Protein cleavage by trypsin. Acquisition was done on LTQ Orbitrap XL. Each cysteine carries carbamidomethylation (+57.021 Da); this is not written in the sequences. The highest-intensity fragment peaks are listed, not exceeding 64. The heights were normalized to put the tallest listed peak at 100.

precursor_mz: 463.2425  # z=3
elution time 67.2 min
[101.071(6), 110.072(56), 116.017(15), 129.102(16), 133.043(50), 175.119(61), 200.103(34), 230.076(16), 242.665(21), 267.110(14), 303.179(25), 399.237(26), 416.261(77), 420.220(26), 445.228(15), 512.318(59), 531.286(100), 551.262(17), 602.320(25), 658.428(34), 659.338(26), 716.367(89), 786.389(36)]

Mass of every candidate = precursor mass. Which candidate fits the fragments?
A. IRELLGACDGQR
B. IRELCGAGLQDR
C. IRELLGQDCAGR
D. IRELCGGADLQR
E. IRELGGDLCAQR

Answer: D
b and y ions matched: 4 for A, 6 for B, 4 for C, 10 for D and 4 for E.

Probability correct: 0.95
Close rivals: IREICGGADLQR, probability 0.05
Identified fragments (first sequence):
531.286  y4+
716.367  y7+
416.261  y3+
175.119  y1+
512.318  b4+
133.043  C(cam) immonium
786.389  b7+
399.237  b3+
659.338  y6+
602.320  y5+
303.179  y2+
101.071  Q immonium